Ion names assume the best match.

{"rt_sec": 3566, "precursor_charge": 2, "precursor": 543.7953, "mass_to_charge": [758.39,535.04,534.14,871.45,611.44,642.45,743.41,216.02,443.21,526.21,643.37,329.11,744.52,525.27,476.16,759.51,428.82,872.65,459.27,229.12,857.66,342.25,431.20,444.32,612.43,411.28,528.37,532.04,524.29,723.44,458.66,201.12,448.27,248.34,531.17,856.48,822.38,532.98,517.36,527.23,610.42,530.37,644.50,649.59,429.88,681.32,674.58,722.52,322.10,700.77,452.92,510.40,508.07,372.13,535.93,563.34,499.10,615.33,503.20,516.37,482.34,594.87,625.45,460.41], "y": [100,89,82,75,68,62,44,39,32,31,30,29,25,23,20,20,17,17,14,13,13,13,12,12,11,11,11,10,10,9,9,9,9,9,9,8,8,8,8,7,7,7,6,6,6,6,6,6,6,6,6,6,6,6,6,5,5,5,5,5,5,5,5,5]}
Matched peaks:
y3 +YTK: 411.28
y4 +L: 524.29
y5 +S: 611.44
y6 +F: 758.39
y7 +L: 871.45
b2 +TN: 216.02
b3 +L: 329.11
b4 +F: 476.16
b5 +S: 563.34
b4-NH3: 459.27
b7-NH3: 822.38
prec-H2O^2: 535.04
b4-NH3 13C: 460.41
y5 13C: 612.43
y6 13C: 759.51
Best hit: TNLFSLYTK - very high
Mods: none
Calculated monoisotopic mass: 1085.5757 Da
Precursor mass error: +0.3 ppm
Bonds covered: 5 of 8

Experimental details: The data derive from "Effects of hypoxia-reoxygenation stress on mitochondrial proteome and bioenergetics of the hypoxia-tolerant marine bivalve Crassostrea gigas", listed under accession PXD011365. Origin (species): Magallana gigas. The protease used was trypsin. Fragmentation = CID. Fragments were measured at unit resolution, so match them within 0.5 m/z.